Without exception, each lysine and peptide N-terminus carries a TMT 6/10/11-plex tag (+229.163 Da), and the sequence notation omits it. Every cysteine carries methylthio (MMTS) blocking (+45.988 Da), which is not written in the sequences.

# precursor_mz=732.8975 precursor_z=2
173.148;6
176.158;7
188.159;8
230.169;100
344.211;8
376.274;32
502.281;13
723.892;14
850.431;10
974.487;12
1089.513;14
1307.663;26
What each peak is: 230.169 (intact tag), 376.274 (y1), 1089.513 (b8), 723.892 (parent-H2O++), 502.281 (b3), 974.487 (b7), 850.431 (y5)
Top hit: TGNLTEEDK (almost certain)
Share of listed intensity explained: 78% | Source protein: Plastin-3 (Pls3, Q63598) | Location: 574-582 | Taxon: Rattus norvegicus | Order taken from the database: T1-N3, T5-E7

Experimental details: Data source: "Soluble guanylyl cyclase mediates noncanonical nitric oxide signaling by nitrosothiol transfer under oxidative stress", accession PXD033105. The study's record names Mus musculus and Rattus norvegicus. Proteins were subjected to digestion with trypsin. Instrument: Q Exactive HF.